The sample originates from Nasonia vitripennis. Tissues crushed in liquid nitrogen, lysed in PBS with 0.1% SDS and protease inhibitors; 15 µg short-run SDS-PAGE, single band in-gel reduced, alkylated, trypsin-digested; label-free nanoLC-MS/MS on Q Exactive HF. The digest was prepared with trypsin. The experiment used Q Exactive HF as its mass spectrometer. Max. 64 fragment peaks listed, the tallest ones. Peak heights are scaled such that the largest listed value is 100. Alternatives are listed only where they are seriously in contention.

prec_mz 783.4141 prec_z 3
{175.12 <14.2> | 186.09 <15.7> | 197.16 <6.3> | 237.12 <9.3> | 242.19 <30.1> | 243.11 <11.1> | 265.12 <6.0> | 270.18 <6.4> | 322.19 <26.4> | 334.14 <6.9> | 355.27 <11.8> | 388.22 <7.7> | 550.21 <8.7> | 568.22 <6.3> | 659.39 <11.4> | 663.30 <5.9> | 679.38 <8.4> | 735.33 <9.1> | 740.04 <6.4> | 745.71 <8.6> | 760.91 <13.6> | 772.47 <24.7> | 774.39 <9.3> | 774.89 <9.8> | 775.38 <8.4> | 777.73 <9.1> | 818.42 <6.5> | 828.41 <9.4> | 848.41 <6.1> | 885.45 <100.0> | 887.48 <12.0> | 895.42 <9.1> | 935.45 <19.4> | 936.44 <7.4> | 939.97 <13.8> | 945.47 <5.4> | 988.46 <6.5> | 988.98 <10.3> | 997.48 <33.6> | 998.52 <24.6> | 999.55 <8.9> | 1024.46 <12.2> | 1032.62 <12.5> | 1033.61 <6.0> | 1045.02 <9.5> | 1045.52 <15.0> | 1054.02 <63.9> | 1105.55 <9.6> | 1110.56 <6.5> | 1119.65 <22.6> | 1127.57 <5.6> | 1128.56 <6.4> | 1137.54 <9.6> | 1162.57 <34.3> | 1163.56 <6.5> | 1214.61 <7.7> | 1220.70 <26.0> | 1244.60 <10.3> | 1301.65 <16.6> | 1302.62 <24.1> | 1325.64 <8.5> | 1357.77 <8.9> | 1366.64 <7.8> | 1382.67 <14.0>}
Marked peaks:
y1 175.12
b2 242.19
b3 355.27
y5 659.39
y11²⁺ 679.38
y12²⁺ 760.91
y6 772.47
precursor-NH3³⁺ 777.73
y13²⁺ 818.42
b7 828.41
y15²⁺ 939.97
y16-NH3²⁺ 988.98
y16²⁺ 997.48
y8 1032.62
y17-H2O²⁺ 1045.02
y17-NH3²⁺ 1045.52
y17²⁺ 1054.02
y9 1119.65
y10 1220.70
y11 1357.77
Match: LKIDNEDYHTSFILNKLER
Conf.: 99%
Chemical formula: C105H166N28O33; Monoisotopic mass: 2347.2172 Da; Mass error: +1.4 ppm; Matched intensity: 39%; Neutral mass: 2347.220 Da; Residues the ladder does not order: L1-K2, N5-E6, F12-I13, N15-E18
Likely interfering peptide: NAGYGGLSLSMEGPSK, 2+, precursor 784.37. Ions: b2 186.09, b3 243.11, y4 388.22, y7 735.33, y8 848.41, y9 935.45, y12 1162.57, y13 1325.64